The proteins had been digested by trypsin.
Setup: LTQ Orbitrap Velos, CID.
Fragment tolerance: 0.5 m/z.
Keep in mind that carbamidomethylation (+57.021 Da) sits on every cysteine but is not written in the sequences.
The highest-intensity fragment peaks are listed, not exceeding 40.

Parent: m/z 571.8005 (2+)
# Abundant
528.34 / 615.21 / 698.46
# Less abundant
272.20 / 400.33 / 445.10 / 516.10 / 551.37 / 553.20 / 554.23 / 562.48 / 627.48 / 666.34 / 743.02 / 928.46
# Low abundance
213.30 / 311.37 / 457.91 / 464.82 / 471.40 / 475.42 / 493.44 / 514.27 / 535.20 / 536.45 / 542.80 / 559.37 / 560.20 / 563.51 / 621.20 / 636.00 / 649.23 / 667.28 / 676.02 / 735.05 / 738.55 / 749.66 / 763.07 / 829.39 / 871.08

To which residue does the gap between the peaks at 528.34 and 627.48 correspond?
Taking the difference yields 99.14, in agreement with valine (V), residue mass 99.07.

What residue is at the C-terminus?
Arginine, symbol R.

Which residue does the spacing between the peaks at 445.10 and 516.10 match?
The observed gap, 71.00, agrees with the residue mass of alanine (A), 71.04.

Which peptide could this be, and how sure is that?
[Gln->pyro-Glu]-QYAVAVGAQPR
P(correct): 99%

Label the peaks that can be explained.
y2 (272.20), y3 (400.33), b4 (445.10), y4 (471.40), b5 (516.10), y5 (528.34), b6 (615.21), y6 (627.48), y7 (698.46)

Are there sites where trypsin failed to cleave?
There are none.

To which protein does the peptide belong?
Regulatory P domain-containing protein (BN1723_002816, A0A0G4LI31), residues 231 to 241; the same sequence is also encoded elsewhere (other genes: 3).

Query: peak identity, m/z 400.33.
m/z 400.33, ion y3, the last 3 residues (QPR), charge 1+.